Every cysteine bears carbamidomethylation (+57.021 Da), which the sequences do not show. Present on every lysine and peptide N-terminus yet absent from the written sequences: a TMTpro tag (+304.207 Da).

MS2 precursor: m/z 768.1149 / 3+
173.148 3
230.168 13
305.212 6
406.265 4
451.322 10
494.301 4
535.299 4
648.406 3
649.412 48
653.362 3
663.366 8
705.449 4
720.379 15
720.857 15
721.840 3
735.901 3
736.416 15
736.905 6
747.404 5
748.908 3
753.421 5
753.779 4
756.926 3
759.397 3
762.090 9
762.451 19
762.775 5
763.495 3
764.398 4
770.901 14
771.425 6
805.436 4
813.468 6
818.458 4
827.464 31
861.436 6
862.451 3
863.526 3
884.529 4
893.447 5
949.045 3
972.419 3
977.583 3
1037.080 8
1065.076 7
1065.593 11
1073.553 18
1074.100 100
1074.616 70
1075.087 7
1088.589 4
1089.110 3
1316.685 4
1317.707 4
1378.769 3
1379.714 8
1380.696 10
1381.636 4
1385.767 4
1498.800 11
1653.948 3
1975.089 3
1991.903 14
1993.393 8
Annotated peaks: 649.412 (y3); 827.464 (b9^2); 762.451 (precursor-NH3^3); 736.416 (a4); 451.322 (y1); 663.366 (b6^2); 305.212 (intact tag); 893.447 (b5); 818.458 (b9-H2O^2); 535.299 (b2); 764.398 (b4); 705.449 (y7^2); 884.529 (y10^2); 406.265 (b1); 977.583 (y6); 1653.948 (b9); 949.045 (y11^2)
Candidates:
  TETQEKNTLPTK 0.99
Mods: only the fixed ones; Observed mass: 2301.323 Da; Order taken from the database: T3-Q4, N7-L9, P10-T11

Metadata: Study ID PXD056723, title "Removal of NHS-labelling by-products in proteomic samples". Organisms in this study: Homo sapiens and Bos taurus. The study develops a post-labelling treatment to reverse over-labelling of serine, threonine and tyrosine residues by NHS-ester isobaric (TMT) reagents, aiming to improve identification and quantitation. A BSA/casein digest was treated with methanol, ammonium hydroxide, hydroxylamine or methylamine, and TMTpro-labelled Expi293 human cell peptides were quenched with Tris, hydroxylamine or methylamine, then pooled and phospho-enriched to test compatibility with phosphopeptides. Sample conditions: strain: Expi293; material: cell line tryptic peptides; treatment: Tris quench. Peptides were generated by digestion with trypsin. Instrument: Orbitrap Ascend; fragmentation: HCD.